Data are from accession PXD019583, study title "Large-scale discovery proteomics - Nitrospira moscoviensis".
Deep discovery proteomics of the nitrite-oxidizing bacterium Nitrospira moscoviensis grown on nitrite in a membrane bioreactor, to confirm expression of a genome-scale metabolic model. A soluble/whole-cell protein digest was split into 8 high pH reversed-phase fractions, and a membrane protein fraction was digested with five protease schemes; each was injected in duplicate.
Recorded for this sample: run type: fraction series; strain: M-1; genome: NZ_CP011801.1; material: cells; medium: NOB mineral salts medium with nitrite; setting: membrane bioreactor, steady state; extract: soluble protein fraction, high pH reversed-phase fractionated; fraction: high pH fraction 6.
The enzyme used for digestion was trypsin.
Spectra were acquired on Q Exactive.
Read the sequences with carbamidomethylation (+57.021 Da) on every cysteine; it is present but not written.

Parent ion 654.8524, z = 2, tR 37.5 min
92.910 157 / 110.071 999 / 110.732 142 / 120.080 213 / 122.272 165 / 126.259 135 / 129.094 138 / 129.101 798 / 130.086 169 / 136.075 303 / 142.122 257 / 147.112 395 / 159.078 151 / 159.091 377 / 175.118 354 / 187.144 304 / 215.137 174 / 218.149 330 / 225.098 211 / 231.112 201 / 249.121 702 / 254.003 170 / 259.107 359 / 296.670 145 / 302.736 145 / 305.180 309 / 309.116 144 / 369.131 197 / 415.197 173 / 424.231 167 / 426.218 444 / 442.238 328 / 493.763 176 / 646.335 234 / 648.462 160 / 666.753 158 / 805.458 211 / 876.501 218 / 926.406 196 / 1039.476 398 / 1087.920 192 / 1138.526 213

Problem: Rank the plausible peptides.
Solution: EFGVAHLIHSAK (99%)

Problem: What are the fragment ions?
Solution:
110.071,Imm-H
120.080,Imm-F
129.101,y1-H2O
130.086,y1-NH3
147.112,y1
218.149,y2
225.098,internal HS
249.121,a2
259.107,b2-H2O
305.180,y3
415.197,b4-H2O
424.231,y4-H2O
442.238,y4
493.763,b9-H2O 2+
646.335,precursor-NH3 2+
805.458,y7
876.501,y8